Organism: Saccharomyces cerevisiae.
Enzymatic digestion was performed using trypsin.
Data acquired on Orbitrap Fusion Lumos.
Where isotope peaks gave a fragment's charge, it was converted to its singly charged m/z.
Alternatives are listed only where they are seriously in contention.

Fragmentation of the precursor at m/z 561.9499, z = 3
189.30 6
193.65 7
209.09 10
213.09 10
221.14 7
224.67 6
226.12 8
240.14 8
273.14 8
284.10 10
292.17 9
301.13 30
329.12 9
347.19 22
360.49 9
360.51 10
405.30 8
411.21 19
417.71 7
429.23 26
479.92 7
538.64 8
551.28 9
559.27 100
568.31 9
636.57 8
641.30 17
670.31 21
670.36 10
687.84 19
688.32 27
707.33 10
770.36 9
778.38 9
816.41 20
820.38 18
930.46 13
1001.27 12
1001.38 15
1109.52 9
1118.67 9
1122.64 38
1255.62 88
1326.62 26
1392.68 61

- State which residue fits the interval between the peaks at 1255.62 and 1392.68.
  That is a gap of 137.06, so it matches histidine (H) (residue mass 137.06).

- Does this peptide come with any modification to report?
  No, none.

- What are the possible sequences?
  KYHPDINKEPDAEK - firm, 99%

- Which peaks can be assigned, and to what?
  559.27: y5+, 1255.62: y11+, 1392.68: y12+, 301.13: internal YH, 688.32: y6+, 429.23: b3+, 347.19: y3+, 670.31: y6-H2O+, 816.41: y7+, 411.21: b3-H2O+, 687.84: y12-H2O++, 641.30: b5+, 930.46: y8+, 213.09: internal PD, 778.38: y13++, 292.17: b2+, 568.31: internal PDINK, 273.14: internal YH-CO

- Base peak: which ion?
  The m/z 559.27 peak is y5+, meaning the last 5 residues (PDAEK), charge 1+.

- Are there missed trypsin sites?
  2, namely after K1 and K8.